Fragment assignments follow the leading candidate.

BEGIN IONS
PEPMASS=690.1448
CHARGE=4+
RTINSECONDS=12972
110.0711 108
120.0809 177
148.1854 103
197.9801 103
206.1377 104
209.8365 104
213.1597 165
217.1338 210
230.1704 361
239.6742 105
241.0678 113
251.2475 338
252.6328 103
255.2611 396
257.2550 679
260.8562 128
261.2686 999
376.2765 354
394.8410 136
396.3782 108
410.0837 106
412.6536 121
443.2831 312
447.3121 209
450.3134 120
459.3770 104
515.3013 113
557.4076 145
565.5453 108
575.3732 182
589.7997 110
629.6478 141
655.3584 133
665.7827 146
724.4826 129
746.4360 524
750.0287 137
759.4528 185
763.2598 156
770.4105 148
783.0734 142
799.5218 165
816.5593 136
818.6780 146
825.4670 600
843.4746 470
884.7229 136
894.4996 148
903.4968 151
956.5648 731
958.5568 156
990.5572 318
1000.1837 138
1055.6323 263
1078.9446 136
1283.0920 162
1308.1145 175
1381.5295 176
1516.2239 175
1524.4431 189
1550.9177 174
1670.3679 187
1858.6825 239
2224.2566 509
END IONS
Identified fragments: imm(F) = 120.0809; intact tag = 230.1704; y1 = 376.2765; b2 = 443.2831; y2 = 447.3121; y3 = 575.3732; y5 = 746.4360; b6-H2O = 825.4670; b6 = 843.4746; b7 = 956.5648; y7 = 990.5572; b8 = 1055.6323
Ranked matches:
  [TMT6plex]-VNPTTTLVVISEIGNPFGNQAK[TMT6plex], probability 0.90
Elemental formula: C118[13C]8H207N29[15N]2O37
Theoretical neutral mass: 2756.5478 Da
Precursor mass error: +0.8 ppm
Explained intensity: 32%
Bond coverage: 9 of 21
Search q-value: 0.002
Precursor neutral mass: 2756.550 Da

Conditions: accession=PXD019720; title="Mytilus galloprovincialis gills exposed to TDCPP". Taxon: Mytilus galloprovincialis. The proteins were cleaved with trypsin. Run on LTQ Orbitrap Elite.